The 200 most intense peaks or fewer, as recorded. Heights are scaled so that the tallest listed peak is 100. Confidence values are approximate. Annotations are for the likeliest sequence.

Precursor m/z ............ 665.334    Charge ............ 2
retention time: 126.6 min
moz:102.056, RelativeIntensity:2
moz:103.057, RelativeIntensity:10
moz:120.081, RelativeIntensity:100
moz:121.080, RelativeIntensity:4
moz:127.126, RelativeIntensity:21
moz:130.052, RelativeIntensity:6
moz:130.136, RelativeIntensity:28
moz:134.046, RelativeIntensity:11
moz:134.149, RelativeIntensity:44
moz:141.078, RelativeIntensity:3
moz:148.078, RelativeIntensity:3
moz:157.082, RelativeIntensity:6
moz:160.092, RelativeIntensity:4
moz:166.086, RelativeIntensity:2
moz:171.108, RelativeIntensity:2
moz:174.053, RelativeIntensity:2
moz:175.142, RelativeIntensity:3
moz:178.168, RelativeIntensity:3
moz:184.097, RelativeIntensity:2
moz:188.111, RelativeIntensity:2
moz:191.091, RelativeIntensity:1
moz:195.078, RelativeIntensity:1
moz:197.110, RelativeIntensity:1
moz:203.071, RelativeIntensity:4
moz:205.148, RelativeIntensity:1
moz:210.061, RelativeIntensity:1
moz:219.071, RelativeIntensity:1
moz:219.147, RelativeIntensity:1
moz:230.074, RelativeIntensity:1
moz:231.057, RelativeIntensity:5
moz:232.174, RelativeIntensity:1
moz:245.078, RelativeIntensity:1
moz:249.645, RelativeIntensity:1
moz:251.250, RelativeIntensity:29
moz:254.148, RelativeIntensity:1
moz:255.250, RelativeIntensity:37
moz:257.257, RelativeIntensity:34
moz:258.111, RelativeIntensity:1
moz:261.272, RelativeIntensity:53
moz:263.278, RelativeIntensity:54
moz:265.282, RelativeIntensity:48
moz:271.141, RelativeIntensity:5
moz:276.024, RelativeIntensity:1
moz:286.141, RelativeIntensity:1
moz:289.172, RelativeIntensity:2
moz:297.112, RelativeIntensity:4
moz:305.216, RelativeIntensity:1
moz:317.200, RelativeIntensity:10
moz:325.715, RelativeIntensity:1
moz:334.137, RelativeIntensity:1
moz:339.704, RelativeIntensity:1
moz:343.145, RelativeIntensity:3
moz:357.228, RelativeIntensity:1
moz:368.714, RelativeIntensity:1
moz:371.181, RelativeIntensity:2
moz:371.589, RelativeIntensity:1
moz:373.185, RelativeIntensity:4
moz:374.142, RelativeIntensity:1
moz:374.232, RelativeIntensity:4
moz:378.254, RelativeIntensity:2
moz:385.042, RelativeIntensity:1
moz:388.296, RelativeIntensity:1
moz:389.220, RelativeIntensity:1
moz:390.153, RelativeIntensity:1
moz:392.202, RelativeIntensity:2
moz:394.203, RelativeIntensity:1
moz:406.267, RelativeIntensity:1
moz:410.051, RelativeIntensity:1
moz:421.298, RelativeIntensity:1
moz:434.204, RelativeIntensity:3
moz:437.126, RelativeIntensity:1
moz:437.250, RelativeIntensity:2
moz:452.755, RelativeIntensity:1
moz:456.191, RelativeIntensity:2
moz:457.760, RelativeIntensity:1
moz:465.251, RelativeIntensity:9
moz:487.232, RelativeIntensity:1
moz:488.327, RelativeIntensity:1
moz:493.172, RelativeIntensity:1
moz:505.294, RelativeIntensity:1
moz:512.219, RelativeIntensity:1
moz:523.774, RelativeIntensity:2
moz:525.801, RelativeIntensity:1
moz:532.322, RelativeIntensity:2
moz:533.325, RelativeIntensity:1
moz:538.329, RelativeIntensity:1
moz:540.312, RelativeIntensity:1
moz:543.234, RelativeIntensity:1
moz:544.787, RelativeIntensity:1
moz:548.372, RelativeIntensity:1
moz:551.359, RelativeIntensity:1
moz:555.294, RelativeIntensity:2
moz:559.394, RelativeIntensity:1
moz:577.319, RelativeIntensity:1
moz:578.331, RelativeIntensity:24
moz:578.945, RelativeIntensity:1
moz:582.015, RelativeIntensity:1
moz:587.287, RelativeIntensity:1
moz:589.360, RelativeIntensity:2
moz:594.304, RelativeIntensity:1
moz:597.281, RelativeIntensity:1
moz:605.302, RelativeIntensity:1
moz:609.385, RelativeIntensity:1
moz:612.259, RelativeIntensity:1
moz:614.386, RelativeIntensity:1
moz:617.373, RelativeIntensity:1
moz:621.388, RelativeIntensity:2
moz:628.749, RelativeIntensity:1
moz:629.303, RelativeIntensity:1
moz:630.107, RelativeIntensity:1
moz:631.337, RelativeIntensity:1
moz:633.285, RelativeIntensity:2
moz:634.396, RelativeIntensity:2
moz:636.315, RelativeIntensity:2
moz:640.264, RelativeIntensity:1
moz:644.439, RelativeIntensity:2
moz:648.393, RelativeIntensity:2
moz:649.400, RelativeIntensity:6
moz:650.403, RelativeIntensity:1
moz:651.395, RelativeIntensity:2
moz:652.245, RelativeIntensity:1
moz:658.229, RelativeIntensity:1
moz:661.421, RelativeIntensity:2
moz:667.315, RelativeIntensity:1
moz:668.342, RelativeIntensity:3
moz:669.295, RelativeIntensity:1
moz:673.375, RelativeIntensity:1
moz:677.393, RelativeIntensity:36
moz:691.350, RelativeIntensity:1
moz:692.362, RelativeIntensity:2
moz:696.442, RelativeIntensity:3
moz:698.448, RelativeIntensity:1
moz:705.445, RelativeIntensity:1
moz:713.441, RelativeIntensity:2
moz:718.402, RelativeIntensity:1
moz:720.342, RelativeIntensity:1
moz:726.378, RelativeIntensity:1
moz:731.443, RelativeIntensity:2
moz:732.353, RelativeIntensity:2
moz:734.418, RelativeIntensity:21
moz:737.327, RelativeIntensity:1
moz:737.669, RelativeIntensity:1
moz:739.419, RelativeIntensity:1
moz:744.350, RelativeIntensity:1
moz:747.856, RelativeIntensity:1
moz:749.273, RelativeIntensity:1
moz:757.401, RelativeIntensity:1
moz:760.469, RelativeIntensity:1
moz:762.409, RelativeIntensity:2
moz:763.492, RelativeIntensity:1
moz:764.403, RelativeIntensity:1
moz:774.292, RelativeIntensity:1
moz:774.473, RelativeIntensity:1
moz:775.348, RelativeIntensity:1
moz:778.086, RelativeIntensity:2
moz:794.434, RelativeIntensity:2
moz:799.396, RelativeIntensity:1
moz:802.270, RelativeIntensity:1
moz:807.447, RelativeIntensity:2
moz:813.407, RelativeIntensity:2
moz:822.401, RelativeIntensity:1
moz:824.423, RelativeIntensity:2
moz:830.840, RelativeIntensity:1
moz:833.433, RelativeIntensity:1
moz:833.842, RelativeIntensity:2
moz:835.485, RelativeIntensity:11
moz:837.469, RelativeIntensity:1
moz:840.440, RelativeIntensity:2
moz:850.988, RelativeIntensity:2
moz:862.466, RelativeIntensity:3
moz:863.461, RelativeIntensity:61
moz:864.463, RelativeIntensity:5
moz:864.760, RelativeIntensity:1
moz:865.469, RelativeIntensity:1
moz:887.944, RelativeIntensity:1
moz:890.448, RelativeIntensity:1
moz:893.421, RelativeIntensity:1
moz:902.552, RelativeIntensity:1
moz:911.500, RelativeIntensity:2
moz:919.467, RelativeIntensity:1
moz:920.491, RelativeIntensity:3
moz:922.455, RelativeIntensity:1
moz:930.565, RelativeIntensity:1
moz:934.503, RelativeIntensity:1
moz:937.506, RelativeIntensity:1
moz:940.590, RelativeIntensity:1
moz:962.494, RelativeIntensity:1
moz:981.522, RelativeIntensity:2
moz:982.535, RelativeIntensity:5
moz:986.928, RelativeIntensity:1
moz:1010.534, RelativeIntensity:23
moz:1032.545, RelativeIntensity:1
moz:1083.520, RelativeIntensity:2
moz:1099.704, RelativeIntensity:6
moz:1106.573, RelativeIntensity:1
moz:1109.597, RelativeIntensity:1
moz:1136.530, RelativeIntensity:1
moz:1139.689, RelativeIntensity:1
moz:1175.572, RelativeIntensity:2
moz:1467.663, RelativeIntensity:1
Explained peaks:
465.25  b1
578.33  b2
677.39  b3
734.42  b4
863.46  b5
1010.53  b6
1109.60  b7
437.25  a1
649.40  a3
982.54  a6
286.14  internal-VGE
102.06  imm E
120.08  imm F
305.22  whole tag
127.13  tag reporter
130.14  tag reporter
134.15  tag reporter
650.40  a3 13C
864.46  b5 13C
865.47  b5 13C2
Candidates, best first:
- [TMTpro]-C[Carbamidomethyl]LVGEFVSD	good
Modified residues: a TMTpro tag on the N-terminus and carbamidomethylation on C1
Chemical formula: C52[13C]7H93N11[15N]2O19S
Monoisotopic mass: 1328.6607 Da
Share of listed intensity explained: 41%
Backbone bonds with an ion: 7 of 8
Neutral mass: 1328.653 Da
Peptide ends: one end was not made by the enzyme

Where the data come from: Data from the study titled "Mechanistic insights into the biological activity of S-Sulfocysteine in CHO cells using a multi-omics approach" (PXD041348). Origin (species): Cricetulus griseus. Sample details: run type: fraction series; strain: CHO-K1 GS; material: cells; extract: tryptic peptides, high pH reversed-phase fraction; fraction: fraction 2. Digestion was done with trypsin. Instrument: timsTOF Pro.